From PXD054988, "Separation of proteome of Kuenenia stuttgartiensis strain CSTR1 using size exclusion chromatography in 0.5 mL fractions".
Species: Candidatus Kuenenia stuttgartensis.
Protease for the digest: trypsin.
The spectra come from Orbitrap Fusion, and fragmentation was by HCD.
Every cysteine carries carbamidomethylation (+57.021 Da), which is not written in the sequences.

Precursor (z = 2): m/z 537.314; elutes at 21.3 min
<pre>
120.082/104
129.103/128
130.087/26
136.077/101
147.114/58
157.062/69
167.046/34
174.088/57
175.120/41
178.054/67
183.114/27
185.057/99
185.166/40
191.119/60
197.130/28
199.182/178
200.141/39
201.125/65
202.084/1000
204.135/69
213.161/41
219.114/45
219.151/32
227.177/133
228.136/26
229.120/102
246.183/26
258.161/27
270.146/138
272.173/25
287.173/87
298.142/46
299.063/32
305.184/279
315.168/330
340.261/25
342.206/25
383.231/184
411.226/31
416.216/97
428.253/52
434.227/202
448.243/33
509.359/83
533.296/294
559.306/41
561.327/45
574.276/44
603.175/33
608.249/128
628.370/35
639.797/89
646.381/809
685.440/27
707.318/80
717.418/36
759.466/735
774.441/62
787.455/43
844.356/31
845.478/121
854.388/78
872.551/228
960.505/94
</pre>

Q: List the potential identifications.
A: SNIILVETGK
Probability correct: 99%

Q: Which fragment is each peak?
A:
202.084  b(2)
646.381  y(6)
759.466  y(7)
315.168  b(3)
533.296  y(5)
305.184  y(3)
872.551  y(8)
434.227  y(4)
199.182  int. II-CO
227.177  int. II
129.103  y(1)-H2O
229.120  int. VE
185.057  b(2)-NH3
416.216  y(4)-H2O
287.173  a(3)
204.135  y(2)
201.125  int. VE-CO
147.114  y(1)
174.088  a(2)
428.253  b(4)
298.142  b(3)-NH3
213.161  int. LV
185.166  int. LV-CO
200.141  int. NI-CO
628.370  y(6)-H2O
411.226  b(4)-NH3
130.087  y(1)-NH3
228.136  int. NI
342.206  int. LVE
340.261  int. IIL

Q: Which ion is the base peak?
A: The identity of the m/z 202.084 peak is b(2): the first 2 residues (SN), charge 1+.

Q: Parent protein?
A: S-layer protein (KsCSTR_09970, A0A6G7GLF5, Kuenenia stuttgartiensis), residues 275 to 284.

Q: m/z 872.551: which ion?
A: It is y(8) at m/z 872.551: the last 8 residues (IILVETGK), charge 1+.